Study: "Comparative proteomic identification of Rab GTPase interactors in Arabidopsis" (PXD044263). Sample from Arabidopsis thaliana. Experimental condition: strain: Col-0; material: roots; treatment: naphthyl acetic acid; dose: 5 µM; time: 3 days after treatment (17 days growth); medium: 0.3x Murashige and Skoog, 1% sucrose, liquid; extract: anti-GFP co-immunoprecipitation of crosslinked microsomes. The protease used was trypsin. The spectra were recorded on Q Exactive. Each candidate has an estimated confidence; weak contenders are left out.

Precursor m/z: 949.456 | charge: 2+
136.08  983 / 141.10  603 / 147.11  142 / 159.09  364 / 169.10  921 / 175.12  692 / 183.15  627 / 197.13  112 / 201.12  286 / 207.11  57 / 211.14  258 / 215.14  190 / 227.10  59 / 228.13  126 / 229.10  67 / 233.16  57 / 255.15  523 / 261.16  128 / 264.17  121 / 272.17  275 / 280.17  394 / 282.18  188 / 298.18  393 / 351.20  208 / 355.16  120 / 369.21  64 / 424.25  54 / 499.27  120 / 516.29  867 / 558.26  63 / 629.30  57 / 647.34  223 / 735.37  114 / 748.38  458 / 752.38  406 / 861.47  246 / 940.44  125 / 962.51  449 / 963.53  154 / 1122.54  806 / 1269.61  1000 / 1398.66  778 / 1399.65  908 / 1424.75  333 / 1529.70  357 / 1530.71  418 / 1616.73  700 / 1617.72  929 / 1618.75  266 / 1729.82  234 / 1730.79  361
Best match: APLSMEFC(cam)TITMPFPR
Est. probability: 99%
Monoisotopic mass: 1896.8936 Da
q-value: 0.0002
Residues the ladder does not order: A1-P2, P13-F14
Fragment matches: 141.10: a2 | 169.10: b2 | 175.12: y1 | 183.15: internal PL-CO | 197.13: internal TI-H2O | 201.12: internal LS | 211.14: internal PL | 215.14: internal TI | 229.10: internal MP | 255.15: y2-NH3 | 264.17: b3-H2O | 272.17: y2 | 280.17: internal PLS-H2O | 282.18: b3 | 298.18: internal PLS | 351.20: b4-H2O | 369.21: b4 | 516.29: y4 | 558.26: internal PLSME | 629.30: b6 | 647.34: y5 | 748.38: y6 | 861.47: y7 | 940.44: parent-H2O++ | 962.51: y8 | 1122.54: y9 | 1269.61: y10 | 1398.66: y11 | 1529.70: y12 | 1530.71: y12 M+1 | 1616.73: y13 | 1617.72: y13 M+1 | 1729.82: y14